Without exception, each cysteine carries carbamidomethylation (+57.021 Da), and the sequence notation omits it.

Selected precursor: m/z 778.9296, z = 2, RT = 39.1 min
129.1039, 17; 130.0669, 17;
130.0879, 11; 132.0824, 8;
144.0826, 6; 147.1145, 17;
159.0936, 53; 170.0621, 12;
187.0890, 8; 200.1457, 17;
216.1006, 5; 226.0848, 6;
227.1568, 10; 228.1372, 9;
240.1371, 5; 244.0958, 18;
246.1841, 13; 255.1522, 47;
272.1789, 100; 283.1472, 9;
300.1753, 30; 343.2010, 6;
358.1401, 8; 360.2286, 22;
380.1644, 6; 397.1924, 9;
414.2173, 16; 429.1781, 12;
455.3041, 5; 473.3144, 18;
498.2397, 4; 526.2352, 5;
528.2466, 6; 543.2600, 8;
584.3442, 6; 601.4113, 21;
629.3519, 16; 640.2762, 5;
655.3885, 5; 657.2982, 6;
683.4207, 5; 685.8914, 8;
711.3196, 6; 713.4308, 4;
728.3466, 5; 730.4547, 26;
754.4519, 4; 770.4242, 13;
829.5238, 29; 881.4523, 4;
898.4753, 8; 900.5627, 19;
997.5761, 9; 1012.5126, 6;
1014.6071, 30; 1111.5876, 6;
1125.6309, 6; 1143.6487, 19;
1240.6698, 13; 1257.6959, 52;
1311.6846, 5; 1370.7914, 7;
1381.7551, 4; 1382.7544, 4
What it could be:
1. WLNENAVEKVNIK, 99%
Calculated mass: 1555.8358 Da | Share of listed intensity explained: 71% | Backbone bonds with an ion: 10 of 12 | Observed mass: 1555.845 Da | Order taken from the database: V10-I12
Interpreted peaks: {"y1 +K": 147.1145, "y4 +VNI": 473.3144, "y5 +K": 601.4113, "y6 +E": 730.4547, "y7 +V": 829.5238, "y8 +A": 900.5627, "y9 +N": 1014.6071, "y10 +E": 1143.6487, "y11 +N": 1257.6959, "y11++": 629.3519, "y12 +L": 1370.7914, "y12++": 685.8914, "b2 +WL": 300.1753, "b3 +N": 414.2173, "b4 +E": 543.2600, "b6 +NA": 728.3466, "y1-H2O": 129.1039, "y1-NH3": 130.0879, "y4-H2O": 455.3041, "y6-NH3": 713.4308, "y9-NH3": 997.5761, "y10-H2O": 1125.6309, "y11-NH3": 1240.6698, "b3-NH3": 397.1924, "b4-NH3": 526.2352, "b5-NH3": 640.2762, "b6-NH3": 711.3196, "a2": 272.1789, "precursor-NH3++": 770.4242, "internal NE-CO": 216.1006, "internal NE-H2O": 226.0848, "internal LN": 228.1372, "internal NE": 244.0958, "internal NEN": 358.1401, "internal NENA": 429.1781, "imm W": 159.0936}

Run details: The sample derives from Homo sapiens. The peptides come from proteins digested with trypsin. Ions fragmented via HCD.